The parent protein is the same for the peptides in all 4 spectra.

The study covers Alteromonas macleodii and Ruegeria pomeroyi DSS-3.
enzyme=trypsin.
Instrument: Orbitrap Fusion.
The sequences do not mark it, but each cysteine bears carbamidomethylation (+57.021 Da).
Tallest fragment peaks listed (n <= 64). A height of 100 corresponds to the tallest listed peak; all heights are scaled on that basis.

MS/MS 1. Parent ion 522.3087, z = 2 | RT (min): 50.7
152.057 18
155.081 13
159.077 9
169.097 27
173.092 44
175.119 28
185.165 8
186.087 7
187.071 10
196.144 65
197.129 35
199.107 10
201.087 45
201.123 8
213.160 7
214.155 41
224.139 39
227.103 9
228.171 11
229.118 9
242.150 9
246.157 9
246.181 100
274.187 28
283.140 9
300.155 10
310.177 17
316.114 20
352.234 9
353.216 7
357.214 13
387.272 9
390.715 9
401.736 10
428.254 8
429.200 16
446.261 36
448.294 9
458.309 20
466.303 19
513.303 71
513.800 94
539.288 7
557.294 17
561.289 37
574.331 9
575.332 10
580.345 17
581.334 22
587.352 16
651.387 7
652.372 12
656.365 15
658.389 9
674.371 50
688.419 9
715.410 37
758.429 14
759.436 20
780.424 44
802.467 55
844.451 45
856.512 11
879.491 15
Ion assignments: 246.181 is y2 +VK, 446.261 is y4 +AE, 561.289 is y5 +D, 674.371 is y6 +L, 802.467 is y7 +K, 401.736 is y7^2, 242.150 is b2 +QL, 228.171 is y2-H2O, 357.214 is y3-H2O, 428.254 is y4-H2O, 656.365 is y6-H2O, 224.139 is b2-H2O, 352.234 is b3-H2O, 353.216 is b3-NH3, 466.303 is b4-NH3, 580.345 is b5-H2O, 581.334 is b5-NH3, 651.387 is b6-H2O, 652.372 is b6-NH3, 780.424 is b7-H2O, 390.715 is b7-H2O^2, 879.491 is b8-H2O, 214.155 is a2, 513.303 is p-H2O^2, 513.800 is p-NH3^2, 159.077 is int(DA-CO), 173.092 is int(AE-CO), 187.071 is int(DA), 201.087 is int(AE), 201.123 is int(LD-CO), 229.118 is int(LD), 300.155 is int(LDA), 316.114 is int(DAE), 429.200 is int(LDAE)
Shortlist: {"QLKLDAEVK": "99%"}

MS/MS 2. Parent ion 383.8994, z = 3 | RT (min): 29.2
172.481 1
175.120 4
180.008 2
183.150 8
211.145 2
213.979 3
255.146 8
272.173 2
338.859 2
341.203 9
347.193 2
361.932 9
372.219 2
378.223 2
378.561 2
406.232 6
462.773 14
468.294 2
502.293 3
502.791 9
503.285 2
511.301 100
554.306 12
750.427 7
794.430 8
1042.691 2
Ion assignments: 175.120 is y1 +R, 272.173 is y2 +P, 554.306 is y5 +PAN, 406.232 is y7^2 +TR, 462.773 is y8^2 +L, 511.301 is y9^2 +P, 341.203 is y9^3, 255.146 is y2-NH3, 347.193 is y6-NH3^2, 794.430 is y7-NH3, 502.293 is y9-H2O^2, 502.791 is y9-NH3^2, 378.223 is p-NH3^3, 183.150 is int(PL-CO), 211.145 is int(PL), 468.294 is int(PLTR), 378.561 is p-NH3^3 13C
Shortlist: {"KPLTRPANPR": "99%"}

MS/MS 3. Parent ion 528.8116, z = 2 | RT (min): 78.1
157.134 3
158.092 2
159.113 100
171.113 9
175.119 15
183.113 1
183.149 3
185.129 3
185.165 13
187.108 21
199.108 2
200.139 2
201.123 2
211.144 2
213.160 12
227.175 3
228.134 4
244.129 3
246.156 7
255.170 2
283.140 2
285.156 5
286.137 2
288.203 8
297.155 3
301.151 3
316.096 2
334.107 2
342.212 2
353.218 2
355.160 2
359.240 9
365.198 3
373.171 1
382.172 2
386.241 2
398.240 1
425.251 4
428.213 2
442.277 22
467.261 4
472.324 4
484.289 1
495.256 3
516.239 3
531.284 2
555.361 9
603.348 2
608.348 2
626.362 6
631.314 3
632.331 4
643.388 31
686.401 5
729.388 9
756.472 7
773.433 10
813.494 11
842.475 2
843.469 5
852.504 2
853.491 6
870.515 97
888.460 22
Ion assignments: 175.119 is y1 +R, 246.156 is y2 +A, 359.240 is y3 +I, 472.324 is y4 +L, 643.388 is y6 +NG, 756.472 is y7 +L, 813.494 is y8 +G, 870.515 is y9 +G, 187.108 is b2 +SV, 244.129 is b3 +G, 301.151 is b4 +G, 158.092 is y1-NH3, 342.212 is y3-NH3, 626.362 is y6-NH3, 853.491 is y9-NH3, 283.140 is b4-H2O, 159.113 is a2, 157.134 is int(IA-CO), 185.129 is int(IA), 200.139 is int(LN-CO), 227.175 is int(LI), 228.134 is int(LN), 285.156 is int(GLN), 398.240 is int(LNGL)
Shortlist: {"SVGGLNGLIAR": "99%"}
Probably co-isolated: AVDSMIPIGR, 2+, precursor 529.79. Ions: 171.113 is b2, 286.137 is b3, 373.171 is b4, 442.277 is y4, 555.361 is y5, 686.401 is y6, 773.433 is y7, 888.460 is y8

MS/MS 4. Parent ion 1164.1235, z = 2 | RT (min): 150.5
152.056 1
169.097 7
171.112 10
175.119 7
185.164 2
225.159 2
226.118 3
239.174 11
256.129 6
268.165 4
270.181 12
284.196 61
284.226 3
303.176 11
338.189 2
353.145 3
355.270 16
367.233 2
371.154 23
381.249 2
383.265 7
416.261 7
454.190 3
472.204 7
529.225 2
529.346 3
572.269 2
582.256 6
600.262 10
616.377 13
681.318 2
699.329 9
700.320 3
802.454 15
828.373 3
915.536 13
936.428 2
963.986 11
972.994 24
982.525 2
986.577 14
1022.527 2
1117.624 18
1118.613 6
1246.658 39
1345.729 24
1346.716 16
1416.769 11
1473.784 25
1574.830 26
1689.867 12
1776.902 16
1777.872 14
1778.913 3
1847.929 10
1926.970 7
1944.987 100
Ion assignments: 175.119 is y1 +R, 303.176 is y3 +GA, 416.261 is y4 +L, 529.346 is y5 +L, 616.377 is y6 +S, 802.454 is y7 +W, 915.536 is y8 +L, 986.577 is y9 +A, 1117.624 is y10 +M, 1246.658 is y11 +E, 1345.729 is y12 +V, 1416.769 is y13 +A, 1473.784 is y14 +G, 1574.830 is y15 +T, 1689.867 is y16 +D, 1776.902 is y17 +S, 1847.929 is y18 +A, 1944.987 is y19 +P, 972.994 is y19^2, 1022.527 is y20^2 +V, 171.112 is b2 +IG, 284.196 is b3 +I, 383.265 is b4 +V, 982.525 is b11, 1926.970 is y19-H2O, 963.986 is y19-H2O^2, 355.270 is a4, 169.097 is int(PA), 256.129 is int(PAS), 268.165 is int(VPA), 270.181 is int(GIV), 367.233 is int(GIVP), 371.154 is int(PASD), 381.249 is int(IVPA), 472.204 is int(PASDT), 529.225 is int(PASDTG)
Shortlist: {"IGIVPASDTGAVEMALWSLLGAR": "99%"}

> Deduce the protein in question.
phosphoserine transaminase (SPO3354, Q5LN58, Ruegeria pomeroyi).

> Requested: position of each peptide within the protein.
KPLTRPANPR (14-23), IGIVPASDTGAVEMALWSLLGAR (77-99), QLKLDAEVK (120-128), SVGGLNGLIAR (273-283).

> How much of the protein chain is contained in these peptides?
The sequence coverage is 53 of 393 residues, equal to 13%.